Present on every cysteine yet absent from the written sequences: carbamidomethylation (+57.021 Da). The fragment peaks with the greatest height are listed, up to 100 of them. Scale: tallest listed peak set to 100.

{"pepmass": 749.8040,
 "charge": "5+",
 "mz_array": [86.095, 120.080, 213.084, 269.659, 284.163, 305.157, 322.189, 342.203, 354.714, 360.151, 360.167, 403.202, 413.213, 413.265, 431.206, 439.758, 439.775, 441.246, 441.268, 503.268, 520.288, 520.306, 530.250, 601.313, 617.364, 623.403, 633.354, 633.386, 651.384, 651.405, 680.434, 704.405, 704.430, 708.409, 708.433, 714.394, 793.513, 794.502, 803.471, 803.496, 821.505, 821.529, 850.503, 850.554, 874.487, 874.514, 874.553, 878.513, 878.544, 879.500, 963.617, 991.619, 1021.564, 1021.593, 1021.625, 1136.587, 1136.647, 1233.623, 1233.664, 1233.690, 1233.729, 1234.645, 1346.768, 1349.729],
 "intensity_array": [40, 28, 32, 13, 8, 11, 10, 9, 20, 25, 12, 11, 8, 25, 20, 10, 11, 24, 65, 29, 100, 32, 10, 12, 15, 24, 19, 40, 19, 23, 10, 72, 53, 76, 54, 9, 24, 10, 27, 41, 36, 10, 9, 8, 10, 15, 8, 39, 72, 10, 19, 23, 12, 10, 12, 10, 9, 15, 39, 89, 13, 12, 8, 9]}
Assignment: RGGAVPIGIGIGNADITEMQTISFIPDFAVAIPTFR (90%)
Modified residues: none
Molecular formula: C170H270N44O49S
Error: +3.4 ppm
Intensity explained: 56%
Bonds covered: 15 of 35
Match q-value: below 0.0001
Protein: Collagen alpha-3(VI) chain (COL6A3, P12111)
Neutral mass: 3743.984 Da
Stretches of unproven order: R1-P6, G12-A14, D15-F24, P26-D27, A31-I32, P33-T34, F35-R36
Annotated peaks:
* 86.10 = imm(L/I)
* 120.08 = imm(F)
* 269.66 = b6 2+
* 305.16 = y2-NH3
* 322.19 = y2
* 354.71 = b8 2+
* 439.76 = b10 2+
* 503.27 = y4-NH3
* 520.29 = y4
* 520.31 = b6-H2O
* 617.36 = b14 2+
* 623.40 = a7
* 633.39 = b7-H2O
* 651.38 = b7
* 704.41 = y6
* 708.41 = b8
* 803.47 = y7
* 803.50 = b9-H2O
* 821.51 = b9
* 874.51 = y8
* 878.51 = b10
* 963.62 = a11
* 991.62 = b11
* 1021.59 = y9
* 1233.66 = y11
* 1233.69 = b14
* 1346.77 = y12

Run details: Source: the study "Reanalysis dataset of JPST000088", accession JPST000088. Sample origin: Homo sapiens. Human dermal fibroblast proteome digested, analysed without prefractionation on a two-meter-long monolithic silica C18 capillary column coupled to a TripleTOF 5600; searched with ProteinPilot, X!Tandem and Comet at 1% FDR. Peptides were produced with trypsin as the protease. MS instrument: TripleTOF 5600.